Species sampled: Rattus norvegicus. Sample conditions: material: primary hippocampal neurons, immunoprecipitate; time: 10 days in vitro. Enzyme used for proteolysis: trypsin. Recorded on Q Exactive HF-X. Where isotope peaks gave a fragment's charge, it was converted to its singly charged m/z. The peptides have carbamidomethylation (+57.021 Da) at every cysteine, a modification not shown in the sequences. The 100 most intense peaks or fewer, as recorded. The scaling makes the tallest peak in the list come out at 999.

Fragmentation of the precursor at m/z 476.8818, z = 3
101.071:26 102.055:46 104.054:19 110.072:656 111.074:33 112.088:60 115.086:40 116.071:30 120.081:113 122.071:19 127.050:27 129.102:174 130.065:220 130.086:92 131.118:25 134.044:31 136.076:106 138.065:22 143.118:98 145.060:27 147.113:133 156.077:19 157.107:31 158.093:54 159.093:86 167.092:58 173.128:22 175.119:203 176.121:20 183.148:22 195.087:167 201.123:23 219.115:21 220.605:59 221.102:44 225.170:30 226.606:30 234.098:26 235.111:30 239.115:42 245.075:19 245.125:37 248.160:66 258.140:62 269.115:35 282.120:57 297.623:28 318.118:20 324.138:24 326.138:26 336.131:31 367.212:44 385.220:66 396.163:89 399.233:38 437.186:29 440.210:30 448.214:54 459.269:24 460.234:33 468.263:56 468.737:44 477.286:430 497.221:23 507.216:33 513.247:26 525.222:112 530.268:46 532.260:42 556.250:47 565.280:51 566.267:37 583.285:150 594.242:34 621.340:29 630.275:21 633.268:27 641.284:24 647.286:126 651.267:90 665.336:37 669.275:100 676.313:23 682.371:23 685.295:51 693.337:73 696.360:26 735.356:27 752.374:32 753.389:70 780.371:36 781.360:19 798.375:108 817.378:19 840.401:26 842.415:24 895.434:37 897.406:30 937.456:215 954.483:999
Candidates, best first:
#1 HGSWGSGLDM(ox)HTK [99%]
Modifications: oxidation on M10
Elemental formula: C60H89N19O20S
Share of listed intensity explained: 35%
Backbone bonds with an ion: 10 of 12
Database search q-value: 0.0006
Neutral mass: 1427.624 Da
Residues the ladder does not order: H1-G2, W4-G5
Labelled peaks:
110.07 → immonium H
129.10 → y1-18
195.09 → b2
583.29 → y5-64
147.11 → y1
647.29 → y5
525.22 → b5
669.28 → b7
130.09 → y1-17
651.27 → b7-18
159.09 → immonium W
753.39 → y7-64
385.22 → y3
248.16 → y2
167.09 → a2
282.12 → b3
367.21 → y3-18
532.26 → y4
594.24 → b6-18
507.22 → b5-18
111.07 → immonium H isotope
116.07 → y2-17^2
297.62 → b6-18^2
326.14 → b7-18^2
641.28 → a7
324.14 → y5^2
104.05 → immonium M
817.38 → y7